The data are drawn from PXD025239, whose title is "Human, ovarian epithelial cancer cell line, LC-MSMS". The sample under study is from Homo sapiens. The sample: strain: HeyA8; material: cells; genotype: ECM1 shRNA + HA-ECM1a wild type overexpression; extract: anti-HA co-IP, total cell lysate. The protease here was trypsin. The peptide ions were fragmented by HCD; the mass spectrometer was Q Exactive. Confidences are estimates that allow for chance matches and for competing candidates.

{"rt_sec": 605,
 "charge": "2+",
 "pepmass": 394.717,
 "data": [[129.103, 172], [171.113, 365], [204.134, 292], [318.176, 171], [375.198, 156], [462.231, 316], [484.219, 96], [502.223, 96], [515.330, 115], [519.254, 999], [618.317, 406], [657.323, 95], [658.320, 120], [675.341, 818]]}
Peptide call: LGVSQER
Confidence in the match: very likely, 95%
Matched intensity: 69%; Backbone bonds with an ion: 3 of 6; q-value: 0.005; From protein: Leucine-rich repeat and calponin homology domain-containing protein 2 (LRCH2, Q5VUJ6); Observed mass: 787.419 Da; Residues the ladder does not order: S4-R7
Annotated peaks: 519.254 -> y4 | 675.341 -> y6 | 618.317 -> y5 | 171.113 -> b2 | 658.320 -> y6-NH3 | 502.223 -> y4-NH3 | 657.323 -> y6-H2O